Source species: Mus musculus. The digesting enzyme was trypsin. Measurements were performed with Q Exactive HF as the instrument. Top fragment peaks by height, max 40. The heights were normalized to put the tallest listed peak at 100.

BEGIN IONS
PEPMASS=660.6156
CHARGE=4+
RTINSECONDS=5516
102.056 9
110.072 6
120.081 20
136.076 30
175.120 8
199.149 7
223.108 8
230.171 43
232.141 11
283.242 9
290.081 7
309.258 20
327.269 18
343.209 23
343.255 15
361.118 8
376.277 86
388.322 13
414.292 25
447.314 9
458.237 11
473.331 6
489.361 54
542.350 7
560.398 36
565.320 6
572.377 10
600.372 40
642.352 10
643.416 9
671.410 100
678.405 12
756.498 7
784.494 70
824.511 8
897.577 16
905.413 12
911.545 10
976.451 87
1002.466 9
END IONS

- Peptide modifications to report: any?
  Yes. To report: a TMT 6/10/11-plex tag on the N-terminus, carbamidomethylation on C10 and a TMT 6/10/11-plex tag on K19.

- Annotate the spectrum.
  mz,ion
376.28,y1 +K[TMT6plex]
489.36,y2 +I
560.40,y3 +A
824.51,y5 +YT
911.55,y6 +S
343.26,b1 +[TMT6plex]-L
414.29,b2 +A
600.37,b3 +W
671.41,b4 +A
784.49,b5 +L
897.58,b6 +I
572.38,a3
643.42,a4
756.50,a5
290.08,internal C[Carbamidomethyl]E
361.12,internal C[Carbamidomethyl]EA
102.06,imm E
136.08,imm Y
230.17,intact tag

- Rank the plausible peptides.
  [TMT6plex]-LAWALIEDNC[Carbamidomethyl]EALSYTAIK[TMT6plex] 0.90

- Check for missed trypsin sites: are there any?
  None present.

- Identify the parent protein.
  Titin (Ttn, A2ASS6), residues 29886 to 29904.